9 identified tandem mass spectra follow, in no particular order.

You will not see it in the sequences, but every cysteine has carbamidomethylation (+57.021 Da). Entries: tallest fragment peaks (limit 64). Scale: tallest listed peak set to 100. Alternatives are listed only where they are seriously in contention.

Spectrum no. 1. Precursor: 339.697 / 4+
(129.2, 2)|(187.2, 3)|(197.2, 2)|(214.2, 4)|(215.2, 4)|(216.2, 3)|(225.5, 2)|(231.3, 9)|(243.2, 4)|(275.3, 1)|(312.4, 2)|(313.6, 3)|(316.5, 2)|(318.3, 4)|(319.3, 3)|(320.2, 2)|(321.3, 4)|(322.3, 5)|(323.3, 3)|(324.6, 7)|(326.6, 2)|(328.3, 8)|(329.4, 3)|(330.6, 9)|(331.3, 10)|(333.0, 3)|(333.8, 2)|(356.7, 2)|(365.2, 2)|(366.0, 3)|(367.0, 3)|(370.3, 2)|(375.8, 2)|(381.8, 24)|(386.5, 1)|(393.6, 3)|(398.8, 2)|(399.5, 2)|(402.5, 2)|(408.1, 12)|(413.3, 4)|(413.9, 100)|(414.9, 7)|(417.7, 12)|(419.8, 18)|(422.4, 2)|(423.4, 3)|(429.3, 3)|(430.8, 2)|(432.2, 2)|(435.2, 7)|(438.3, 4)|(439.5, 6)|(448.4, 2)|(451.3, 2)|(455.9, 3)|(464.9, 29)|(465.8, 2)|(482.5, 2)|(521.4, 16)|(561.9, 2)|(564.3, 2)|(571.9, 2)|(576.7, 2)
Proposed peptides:
1. VNTLVRPDGEKK, probability 99%
Modifications: none | Monoisotopic mass: 1354.7569 Da
Peaks accounted for:
* 214.2 = b2
* 231.3 = y4^2
* 328.3 = y6-H2O^2
* 381.8 = y10^3 or b7-H2O^2
* 413.9 = y11-H2O^3 or y11-NH3^3
* 419.8 = y11^3
* 464.9 = y8^2
* 521.4 = y9^2

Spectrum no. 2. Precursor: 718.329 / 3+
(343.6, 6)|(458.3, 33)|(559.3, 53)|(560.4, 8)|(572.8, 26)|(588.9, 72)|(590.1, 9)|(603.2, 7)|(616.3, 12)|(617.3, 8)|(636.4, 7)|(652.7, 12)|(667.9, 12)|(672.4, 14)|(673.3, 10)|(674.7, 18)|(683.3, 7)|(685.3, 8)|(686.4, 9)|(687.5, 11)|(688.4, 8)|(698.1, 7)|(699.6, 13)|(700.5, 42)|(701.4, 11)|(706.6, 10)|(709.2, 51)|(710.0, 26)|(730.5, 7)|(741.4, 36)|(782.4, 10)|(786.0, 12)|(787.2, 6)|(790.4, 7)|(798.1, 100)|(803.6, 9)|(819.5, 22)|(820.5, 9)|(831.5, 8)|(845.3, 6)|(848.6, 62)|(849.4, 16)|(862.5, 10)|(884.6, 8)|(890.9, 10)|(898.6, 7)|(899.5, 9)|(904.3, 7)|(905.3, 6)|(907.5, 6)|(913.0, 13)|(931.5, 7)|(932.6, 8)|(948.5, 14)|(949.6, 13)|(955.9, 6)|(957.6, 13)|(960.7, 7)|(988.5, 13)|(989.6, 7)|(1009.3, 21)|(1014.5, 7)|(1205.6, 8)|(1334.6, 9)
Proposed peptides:
1. SQITCQMCPVEFITPGER, probability 99%
Modifications: only the fixed ones | Monoisotopic mass: 2151.9751 Da
Peaks accounted for:
* 458.3 = y4
* 559.3 = y5
* 560.4 = y5+i
* 572.8 = y10^2
* 603.2 = b10^2
* 652.7 = y11^2
* 667.9 = b11^2
* 672.4 = y6
* 741.4 = b12^2
* 782.4 = y13^2
* 798.1 = b13^2
* 819.5 = y7
* 820.5 = y7+i
* 848.6 = b14^2
* 862.5 = y14^2
* 913.0 = y15^2
* 931.5 = y8-NH3
* 948.5 = y8
* 1009.3 = b8
* 1205.6 = b10
* 1334.6 = b11

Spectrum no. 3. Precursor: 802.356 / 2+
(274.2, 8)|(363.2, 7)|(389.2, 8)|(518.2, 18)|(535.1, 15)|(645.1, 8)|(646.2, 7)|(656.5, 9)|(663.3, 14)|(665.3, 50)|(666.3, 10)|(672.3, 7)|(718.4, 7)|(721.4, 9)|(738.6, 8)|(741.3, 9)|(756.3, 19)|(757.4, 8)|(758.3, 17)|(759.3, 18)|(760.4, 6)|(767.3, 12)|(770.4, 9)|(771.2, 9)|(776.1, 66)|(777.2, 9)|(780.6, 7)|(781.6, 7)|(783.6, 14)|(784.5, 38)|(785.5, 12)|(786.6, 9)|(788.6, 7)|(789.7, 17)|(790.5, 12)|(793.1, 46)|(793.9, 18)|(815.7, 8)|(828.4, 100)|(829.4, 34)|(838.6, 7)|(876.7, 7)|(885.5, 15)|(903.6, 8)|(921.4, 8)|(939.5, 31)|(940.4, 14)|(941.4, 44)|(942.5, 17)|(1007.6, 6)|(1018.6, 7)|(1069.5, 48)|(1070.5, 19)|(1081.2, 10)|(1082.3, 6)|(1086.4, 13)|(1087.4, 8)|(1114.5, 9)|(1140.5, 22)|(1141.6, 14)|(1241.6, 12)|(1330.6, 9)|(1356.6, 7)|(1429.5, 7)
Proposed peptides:
1. CSDTAQIYFEDVR, probability 99%
Modifications: only the fixed ones | Monoisotopic mass: 1602.6984 Da
Peaks accounted for:
* 274.2 = y2
* 363.2 = b3
* 389.2 = y3
* 518.2 = y4
* 535.1 = b5
* 645.1 = b6-H2O
* 663.3 = b6
* 665.3 = y5
* 666.3 = y5+i
* 758.3 = b7-H2O
* 759.3 = b7-NH3
* 760.4 = b7-NH3+i
* 776.1 = b7
* 777.2 = b7+i
* 793.1 = precursor-H2O^2
* 828.4 = y6
* 829.4 = y6+i
* 921.4 = b8-H2O
* 939.5 = b8
* 940.4 = b8+i
* 941.4 = y7
* 942.5 = y7+i
* 1069.5 = y8
* 1070.5 = y8+i
* 1086.4 = b9
* 1087.4 = b9+i
* 1140.5 = y9
* 1141.6 = y9+i
* 1241.6 = y10
* 1330.6 = b11
* 1356.6 = y11
* 1429.5 = b12

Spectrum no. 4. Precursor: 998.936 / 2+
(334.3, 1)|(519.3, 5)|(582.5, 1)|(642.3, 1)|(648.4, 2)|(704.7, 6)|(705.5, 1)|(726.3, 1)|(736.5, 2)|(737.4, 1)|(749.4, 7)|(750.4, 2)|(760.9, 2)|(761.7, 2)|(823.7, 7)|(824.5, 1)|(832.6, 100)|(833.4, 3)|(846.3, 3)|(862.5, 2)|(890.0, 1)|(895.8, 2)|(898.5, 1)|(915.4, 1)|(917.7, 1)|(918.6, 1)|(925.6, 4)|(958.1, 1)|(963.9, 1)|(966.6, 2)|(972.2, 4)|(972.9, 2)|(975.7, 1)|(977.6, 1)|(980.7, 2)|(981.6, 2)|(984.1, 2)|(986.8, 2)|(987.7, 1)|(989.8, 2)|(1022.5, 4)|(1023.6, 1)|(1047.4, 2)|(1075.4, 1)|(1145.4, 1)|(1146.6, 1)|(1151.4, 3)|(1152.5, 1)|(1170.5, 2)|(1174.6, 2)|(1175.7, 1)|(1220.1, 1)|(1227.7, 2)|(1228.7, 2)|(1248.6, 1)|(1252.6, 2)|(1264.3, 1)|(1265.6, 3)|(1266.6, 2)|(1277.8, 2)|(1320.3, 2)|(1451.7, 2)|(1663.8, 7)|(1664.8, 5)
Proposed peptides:
1. FWPDWNECITEGWTR, probability 99%
Modifications: only the fixed ones | Monoisotopic mass: 1995.8574 Da
Peaks accounted for:
* 519.3 = y4
* 648.4 = y5
* 749.4 = y6
* 750.4 = y6+i
* 832.6 = y13^2
* 846.3 = b6
* 925.6 = y14^2
* 1022.5 = y8
* 1023.6 = y8+i
* 1151.4 = y9
* 1152.5 = y9+i
* 1265.6 = y10
* 1266.6 = y10+i
* 1451.7 = y11
* 1663.8 = y13
* 1664.8 = y13+i

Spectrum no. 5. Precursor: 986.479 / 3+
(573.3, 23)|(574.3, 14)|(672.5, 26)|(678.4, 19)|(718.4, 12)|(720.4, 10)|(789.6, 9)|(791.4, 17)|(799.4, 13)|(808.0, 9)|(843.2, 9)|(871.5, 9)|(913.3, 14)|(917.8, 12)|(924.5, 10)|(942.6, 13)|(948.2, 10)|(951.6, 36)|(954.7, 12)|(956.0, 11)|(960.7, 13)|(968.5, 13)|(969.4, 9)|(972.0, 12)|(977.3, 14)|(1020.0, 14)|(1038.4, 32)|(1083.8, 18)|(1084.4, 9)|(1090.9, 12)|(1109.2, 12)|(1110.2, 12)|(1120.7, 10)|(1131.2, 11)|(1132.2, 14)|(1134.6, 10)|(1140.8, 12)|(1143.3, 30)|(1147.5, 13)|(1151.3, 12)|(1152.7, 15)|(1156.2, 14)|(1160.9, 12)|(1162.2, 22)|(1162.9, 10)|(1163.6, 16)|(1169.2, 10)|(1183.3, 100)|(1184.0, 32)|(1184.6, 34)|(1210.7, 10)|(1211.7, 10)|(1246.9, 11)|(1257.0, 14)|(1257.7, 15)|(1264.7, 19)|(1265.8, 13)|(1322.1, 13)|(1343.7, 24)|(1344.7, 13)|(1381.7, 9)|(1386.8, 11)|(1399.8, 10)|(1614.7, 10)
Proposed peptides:
1. ASNTAEVYFEDCKVPVENLLGGVGGGFK, probability 90%
Modifications: only the fixed ones | Monoisotopic mass: 2956.4277 Da
Peaks accounted for:
* 672.5 = y14^2
* 678.4 = y8
* 791.4 = y9
* 808.0 = b14^2
* 1084.4 = b19^2 or a10
* 1140.8 = b20^2
* 1143.3 = y21^2
* 1147.5 = y12
* 1169.2 = b21^2
* 1246.9 = y13 or b23^2
* 1343.7 = y14
* 1344.7 = y14+i
* 1614.7 = b14

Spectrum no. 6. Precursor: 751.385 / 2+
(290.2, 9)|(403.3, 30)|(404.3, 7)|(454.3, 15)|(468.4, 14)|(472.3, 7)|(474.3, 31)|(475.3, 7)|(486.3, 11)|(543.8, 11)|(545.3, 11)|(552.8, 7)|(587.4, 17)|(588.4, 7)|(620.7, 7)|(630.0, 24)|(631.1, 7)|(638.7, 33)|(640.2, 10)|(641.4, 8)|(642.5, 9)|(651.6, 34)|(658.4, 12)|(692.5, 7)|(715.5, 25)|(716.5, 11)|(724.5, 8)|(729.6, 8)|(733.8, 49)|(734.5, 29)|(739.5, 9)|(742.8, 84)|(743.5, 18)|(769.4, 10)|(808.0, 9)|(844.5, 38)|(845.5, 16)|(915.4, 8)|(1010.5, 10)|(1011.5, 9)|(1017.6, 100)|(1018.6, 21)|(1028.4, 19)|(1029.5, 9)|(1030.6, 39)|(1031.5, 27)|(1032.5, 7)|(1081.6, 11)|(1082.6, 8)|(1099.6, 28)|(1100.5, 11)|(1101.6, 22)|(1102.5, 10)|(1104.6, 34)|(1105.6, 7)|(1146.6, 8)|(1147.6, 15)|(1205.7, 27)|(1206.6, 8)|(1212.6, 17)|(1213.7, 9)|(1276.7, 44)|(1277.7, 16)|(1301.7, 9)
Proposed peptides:
1. SIAEAWEQLALDR, probability 99%
Modifications: none | Monoisotopic mass: 1500.7573 Da
Peaks accounted for:
* 290.2 = y2
* 403.3 = y3
* 404.3 = y3+i
* 454.3 = b5-H2O
* 472.3 = b5
* 474.3 = y4
* 475.3 = y4+i
* 587.4 = y5
* 588.4 = y5+i
* 642.5 = y11-H2O^2
* 651.6 = y11^2
* 658.4 = b6
* 715.5 = y6
* 716.5 = y6+i
* 742.8 = precursor-H2O^2
* 769.4 = b7-H2O
* 844.5 = y7
* 845.5 = y7+i
* 915.4 = b8
* 1010.5 = b9-H2O
* 1028.4 = b9
* 1029.5 = b9+i
* 1030.6 = y8
* 1031.5 = y8+i
* 1081.6 = b10-H2O
* 1099.6 = b10
* 1100.5 = b10+i
* 1101.6 = y9
* 1102.5 = y9+i
* 1212.6 = b11
* 1301.7 = y11

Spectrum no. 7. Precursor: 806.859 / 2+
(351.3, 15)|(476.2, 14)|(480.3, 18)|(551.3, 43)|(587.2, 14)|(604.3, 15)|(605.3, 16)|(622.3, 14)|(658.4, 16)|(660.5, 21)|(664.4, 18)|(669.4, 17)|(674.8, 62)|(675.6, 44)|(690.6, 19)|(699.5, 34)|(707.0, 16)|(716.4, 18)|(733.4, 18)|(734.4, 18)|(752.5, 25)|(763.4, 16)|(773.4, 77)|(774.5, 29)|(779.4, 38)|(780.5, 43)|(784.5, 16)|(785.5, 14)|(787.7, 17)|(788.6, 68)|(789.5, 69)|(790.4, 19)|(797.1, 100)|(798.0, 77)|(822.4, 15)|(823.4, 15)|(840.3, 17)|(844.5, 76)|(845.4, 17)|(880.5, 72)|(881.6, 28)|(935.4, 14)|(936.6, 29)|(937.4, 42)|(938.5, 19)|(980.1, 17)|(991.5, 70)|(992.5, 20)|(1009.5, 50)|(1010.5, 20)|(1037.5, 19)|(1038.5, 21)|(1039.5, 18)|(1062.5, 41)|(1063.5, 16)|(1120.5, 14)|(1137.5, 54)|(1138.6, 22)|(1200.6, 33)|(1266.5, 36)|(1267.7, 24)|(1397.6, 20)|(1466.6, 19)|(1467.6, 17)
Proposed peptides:
1. TNMEQETDIAEGFK, probability 99%
Modifications: none | Monoisotopic mass: 1611.7087 Da
Peaks accounted for:
* 351.3 = y3
* 476.2 = b4
* 480.3 = y4
* 551.3 = y5
* 587.2 = b5-NH3
* 604.3 = b5
* 664.4 = y6
* 699.5 = y12^2
* 716.4 = b6-NH3
* 733.4 = b6
* 779.4 = y7
* 880.5 = y8
* 881.6 = y8+i
* 1009.5 = y9
* 1010.5 = y9+i
* 1062.5 = b9
* 1063.5 = b9+i
* 1120.5 = y10-NH3
* 1137.5 = y10
* 1138.6 = y10+i
* 1266.5 = y11
* 1267.7 = y11+i
* 1397.6 = y12
* 1466.6 = b13
* 1467.6 = b13+i

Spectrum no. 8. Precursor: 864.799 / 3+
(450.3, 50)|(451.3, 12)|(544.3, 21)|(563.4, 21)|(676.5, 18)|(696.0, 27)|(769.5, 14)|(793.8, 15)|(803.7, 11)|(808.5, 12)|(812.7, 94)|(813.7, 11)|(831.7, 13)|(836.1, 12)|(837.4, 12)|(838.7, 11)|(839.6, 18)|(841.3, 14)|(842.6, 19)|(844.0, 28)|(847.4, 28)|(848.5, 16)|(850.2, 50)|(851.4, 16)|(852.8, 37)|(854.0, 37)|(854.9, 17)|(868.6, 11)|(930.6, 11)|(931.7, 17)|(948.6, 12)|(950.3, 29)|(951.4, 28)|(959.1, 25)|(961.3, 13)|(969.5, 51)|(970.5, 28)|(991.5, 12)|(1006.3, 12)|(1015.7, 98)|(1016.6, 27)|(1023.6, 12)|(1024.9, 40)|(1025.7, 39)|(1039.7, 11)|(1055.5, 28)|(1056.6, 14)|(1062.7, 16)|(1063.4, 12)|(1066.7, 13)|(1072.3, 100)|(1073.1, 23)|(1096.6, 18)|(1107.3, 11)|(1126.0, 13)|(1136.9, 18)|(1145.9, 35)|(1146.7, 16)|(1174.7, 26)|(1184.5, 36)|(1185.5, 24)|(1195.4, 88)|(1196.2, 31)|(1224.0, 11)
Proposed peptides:
1. LLSETPQVTPGATLEDTYLLFVGK, probability 90%
Modifications: none | Monoisotopic mass: 2591.3734 Da
Peaks accounted for:
* 450.3 = y4
* 451.3 = y4+i
* 544.3 = b5
* 563.4 = y5
* 676.5 = y6
* 769.5 = b15^2 or b7
* 812.7 = y15^2
* 839.6 = y7
* 868.6 = b8 or b17-H2O^2
* 959.1 = b18^2
* 969.5 = b9
* 970.5 = b9+i
* 1015.7 = b19^2
* 1024.9 = y19^2
* 1055.5 = y9
* 1056.6 = y9+i
* 1066.7 = b10 or y20-H2O^2
* 1072.3 = b20^2
* 1145.9 = b21^2
* 1184.5 = y10
* 1185.5 = y10+i
* 1195.4 = b22^2

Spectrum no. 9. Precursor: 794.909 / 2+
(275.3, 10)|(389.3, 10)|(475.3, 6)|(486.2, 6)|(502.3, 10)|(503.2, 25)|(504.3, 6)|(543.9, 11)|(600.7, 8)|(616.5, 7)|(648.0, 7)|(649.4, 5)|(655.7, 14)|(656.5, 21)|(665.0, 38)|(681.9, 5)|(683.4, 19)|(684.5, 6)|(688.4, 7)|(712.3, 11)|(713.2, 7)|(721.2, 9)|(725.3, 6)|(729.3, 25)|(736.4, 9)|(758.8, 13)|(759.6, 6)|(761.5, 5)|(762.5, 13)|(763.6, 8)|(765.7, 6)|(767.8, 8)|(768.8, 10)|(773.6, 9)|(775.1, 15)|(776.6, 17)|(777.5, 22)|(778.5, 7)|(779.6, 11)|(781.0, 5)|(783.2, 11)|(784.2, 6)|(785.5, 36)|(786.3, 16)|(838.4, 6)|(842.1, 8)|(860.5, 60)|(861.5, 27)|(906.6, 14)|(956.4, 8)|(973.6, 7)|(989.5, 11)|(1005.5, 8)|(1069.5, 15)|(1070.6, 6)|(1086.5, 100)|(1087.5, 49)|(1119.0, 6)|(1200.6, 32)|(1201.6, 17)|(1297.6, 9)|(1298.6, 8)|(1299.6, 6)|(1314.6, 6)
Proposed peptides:
1. FLQNPEPFNQVGAK, probability 99%
Modifications: none | Monoisotopic mass: 1587.8045 Da | Source protein: AAA+ ATPase domain-containing protein (A0A8W8NSR4)
Peaks accounted for:
* 275.3 = y3
* 389.3 = b3
* 475.3 = a4
* 486.2 = b4-NH3
* 502.3 = y5
* 503.2 = b4
* 504.3 = b4+i
* 543.9 = y10^2
* 600.7 = y11^2
* 616.5 = y6
* 665.0 = y12^2
* 712.3 = b6-NH3
* 729.3 = b6
* 785.5 = precursor-H2O^2
* 860.5 = y8
* 861.5 = y8+i
* 956.4 = b8-NH3
* 973.6 = b8
* 989.5 = y9
* 1069.5 = b9-H2O or y10-NH3
* 1086.5 = y10
* 1200.6 = y11
* 1201.6 = y11+i
* 1297.6 = b11-NH3
* 1298.6 = b11-NH3+i
* 1314.6 = b11

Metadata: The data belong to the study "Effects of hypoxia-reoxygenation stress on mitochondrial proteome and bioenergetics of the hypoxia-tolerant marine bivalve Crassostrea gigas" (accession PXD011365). Biological source: Magallana gigas. Conditions of this sample: material: gill mitochondria; extract: phosphoprotein-enriched mitochondrial proteins. Cleavage enzyme: trypsin. Low-resolution MS/MS; allow 0.5 m/z on fragment masses.